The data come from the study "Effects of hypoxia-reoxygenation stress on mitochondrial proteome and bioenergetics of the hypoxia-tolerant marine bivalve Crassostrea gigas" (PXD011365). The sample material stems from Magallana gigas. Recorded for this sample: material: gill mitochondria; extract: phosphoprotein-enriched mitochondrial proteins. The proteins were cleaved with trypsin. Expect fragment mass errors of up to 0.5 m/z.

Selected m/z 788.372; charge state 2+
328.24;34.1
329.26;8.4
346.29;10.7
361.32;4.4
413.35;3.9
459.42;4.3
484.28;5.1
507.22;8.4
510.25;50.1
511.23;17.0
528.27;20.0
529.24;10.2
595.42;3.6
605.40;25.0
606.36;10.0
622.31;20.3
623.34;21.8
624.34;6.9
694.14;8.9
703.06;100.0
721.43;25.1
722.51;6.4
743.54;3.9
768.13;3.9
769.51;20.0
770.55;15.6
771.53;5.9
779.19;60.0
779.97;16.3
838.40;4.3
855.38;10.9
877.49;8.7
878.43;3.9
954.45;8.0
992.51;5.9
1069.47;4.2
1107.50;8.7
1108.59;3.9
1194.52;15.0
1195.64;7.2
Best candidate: GNPLSDDGVVDQGFR
Assignment confidence: near certain
Modified residues: none; Elemental formula: C66H102N20O25; Monoisotopic mass: 1574.7325 Da; Explained intensity: 50%; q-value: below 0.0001
Labelled peaks: 507.22 y4; 622.31 y5; 721.43 y6; 877.49 y8; 992.51 y9; 1107.50 y10; 1194.52 y11; 703.06 y13²⁺; 855.38 b9; 954.45 b10; 1069.47 b11; 361.32 y3-H2O; 838.40 b9-NH3; 779.19 prec-H2O²⁺; 722.51 y6 13C; 878.43 y8 13C; 1108.59 y10 13C; 1195.64 y11 13C